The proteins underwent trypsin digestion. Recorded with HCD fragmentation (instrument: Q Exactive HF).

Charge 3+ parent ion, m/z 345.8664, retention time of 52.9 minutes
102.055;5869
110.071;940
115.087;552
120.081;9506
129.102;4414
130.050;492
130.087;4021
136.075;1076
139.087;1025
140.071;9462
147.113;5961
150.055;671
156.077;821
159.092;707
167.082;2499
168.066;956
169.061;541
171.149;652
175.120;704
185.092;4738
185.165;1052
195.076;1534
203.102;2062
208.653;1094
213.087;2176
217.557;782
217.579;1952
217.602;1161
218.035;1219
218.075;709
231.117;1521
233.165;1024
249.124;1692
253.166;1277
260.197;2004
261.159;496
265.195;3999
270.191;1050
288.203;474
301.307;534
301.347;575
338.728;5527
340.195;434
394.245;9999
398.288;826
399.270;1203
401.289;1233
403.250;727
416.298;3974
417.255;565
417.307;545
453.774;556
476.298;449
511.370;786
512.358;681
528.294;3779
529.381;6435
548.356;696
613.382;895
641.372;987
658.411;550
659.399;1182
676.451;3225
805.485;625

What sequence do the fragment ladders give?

Charge 3+ and m/z 345.8664 put the neutral mass of the precursor at 1034.577 Da.

y series read C-terminus first; origin at water plus a proton (19.018):
y1 147.113: +128.095 = K
y2 260.197: +113.084 = L/I
y3 416.298: +156.101 = R
y4 529.381: +113.083 = L/I
y5 676.451: +147.070 = F
y6 805.485: +129.034 = E
Step from the final y ion to the whole peptide (MH+): 230.10 = a gap that could be E + T, or M + V

Result: [230.10]EFLRLK, incomplete where a mass is shown. Mass does not tell L from I, so L stands for either.

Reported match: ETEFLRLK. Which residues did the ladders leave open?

Gap 230.10 -> ET (230.090)
Peptide mass: 1034.576 Da (calculated).

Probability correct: 99%
Matched peaks: [(394.245, "y6-H2O++"), (120.081, "imm. F"), (529.381, "y4"), (147.113, "y1"), (102.055, "a1"), (338.728, "y5++"), (129.102, "y1-H2O"), (130.087, "y1-NH3"), (265.195, "y4++"), (416.298, "y3"), (676.451, "y5"), (213.087, "b2-H2O"), (203.102, "a2"), (260.197, "y2"), (399.270, "y3-NH3"), (208.653, "y3++"), (270.191, "internal LR"), (233.165, "internal FL-CO"), (398.288, "y3-H2O"), (511.370, "y4-H2O"), (403.250, "y6++"), (512.358, "y4-NH3"), (805.485, "y6"), (453.774, "y7++"), (261.159, "internal FL")]